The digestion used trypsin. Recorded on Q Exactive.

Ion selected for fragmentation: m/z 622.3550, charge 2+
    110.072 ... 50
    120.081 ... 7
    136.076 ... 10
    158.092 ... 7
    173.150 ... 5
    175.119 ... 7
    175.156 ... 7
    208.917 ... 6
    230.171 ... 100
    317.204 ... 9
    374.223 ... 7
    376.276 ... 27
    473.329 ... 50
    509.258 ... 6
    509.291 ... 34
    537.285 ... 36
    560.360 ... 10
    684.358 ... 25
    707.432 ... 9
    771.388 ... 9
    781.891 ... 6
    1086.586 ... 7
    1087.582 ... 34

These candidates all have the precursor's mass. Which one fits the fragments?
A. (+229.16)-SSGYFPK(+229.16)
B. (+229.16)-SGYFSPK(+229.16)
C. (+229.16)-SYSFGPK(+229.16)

Answer: B

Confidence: confident, 99%
Identified fragments:
intact tag	230.171
y2	473.329
b3	537.285
a3	509.291
y1	376.276
b4	684.358
y3	560.360
imm(Y)	136.076
b1	317.204
b5	771.388
y4	707.432
b2	374.223
imm(F)	120.081